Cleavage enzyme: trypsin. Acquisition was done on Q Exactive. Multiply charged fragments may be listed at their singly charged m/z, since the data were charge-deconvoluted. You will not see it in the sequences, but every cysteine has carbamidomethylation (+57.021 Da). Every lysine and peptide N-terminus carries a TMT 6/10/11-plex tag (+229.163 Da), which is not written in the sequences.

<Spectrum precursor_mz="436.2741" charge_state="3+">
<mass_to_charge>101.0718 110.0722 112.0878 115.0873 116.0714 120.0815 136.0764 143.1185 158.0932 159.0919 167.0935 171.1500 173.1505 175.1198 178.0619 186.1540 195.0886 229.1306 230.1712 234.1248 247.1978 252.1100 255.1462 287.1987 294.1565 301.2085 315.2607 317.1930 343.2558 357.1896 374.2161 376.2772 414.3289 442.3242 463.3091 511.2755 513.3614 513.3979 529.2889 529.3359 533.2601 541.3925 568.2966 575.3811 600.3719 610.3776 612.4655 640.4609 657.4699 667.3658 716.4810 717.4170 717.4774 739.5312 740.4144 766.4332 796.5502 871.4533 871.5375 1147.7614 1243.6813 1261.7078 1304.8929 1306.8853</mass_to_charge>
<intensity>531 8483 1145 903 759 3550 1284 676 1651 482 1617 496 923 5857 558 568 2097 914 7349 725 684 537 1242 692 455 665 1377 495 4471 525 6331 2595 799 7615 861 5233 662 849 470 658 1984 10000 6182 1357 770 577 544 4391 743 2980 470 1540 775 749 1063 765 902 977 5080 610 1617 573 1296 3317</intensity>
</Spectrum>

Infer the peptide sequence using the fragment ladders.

With a charge of 3+, the precursor at m/z 436.2741 amounts to 1305.800 Da as a neutral molecule.

The y-ion series, read from the C-terminus, with a start of 19.018 (water plus a proton):
y1 175.1198: +156.1020 = R
y3 317.1930: +142.0732 = perhaps A + A
y4 374.2161: +57.0231 = G
y5 511.2755: +137.0594 = H
y6 568.2966: +57.0211 = G
y7 667.3658: +99.0692 = V
y8 766.4332: +99.0674 = V
Remaining mass between the last y ion and MH+: 540.37 = an unassigned stretch

b fragments, read from the N-terminus, starting with one proton (1.007):
b1 343.2558: +342.2485 = L/I with the terminal +229.16
b2 442.3242: +99.0684 = V
b3 541.3925: +99.0683 = V
b4 640.4609: +99.0684 = V
b5 739.5312: +99.0703 = V
b6 796.5502: +57.0190 = G

That gives LVVVVGHG{142.0732}R; these steps do not settle the rest. I and L are not distinguished.

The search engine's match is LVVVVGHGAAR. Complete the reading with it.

142.0732 Da is AA, whose residues add up to 142.074.
Calculated mass 1305.808 Da; observed 1305.800 Da.

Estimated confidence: strong, 90%
Annotated peaks:
immonium H	110.0722
immonium R-NH3	112.0878
y(1)-NH3	158.0932
int(GH-CO)	167.0935
y(1)	175.1198
int(GH)	195.0886
y(2)-NH3	229.1306
cleaved tag	230.1712
int(GHG)	252.1100
int(VGH)	294.1565
a(1)	315.2607
y(3)	317.1930
b(1)	343.2558
y(4)-NH3	357.1896
y(4)	374.2161
a(2)	414.3289
b(2)	442.3242
y(5)	511.2755
a(3)	513.3979
b(3)	541.3925
y(6)	568.2966
a(4)	612.4655
b(4)	640.4609
y(7)	667.3658
b(5)	739.5312
y(8)	766.4332
b(6)	796.5502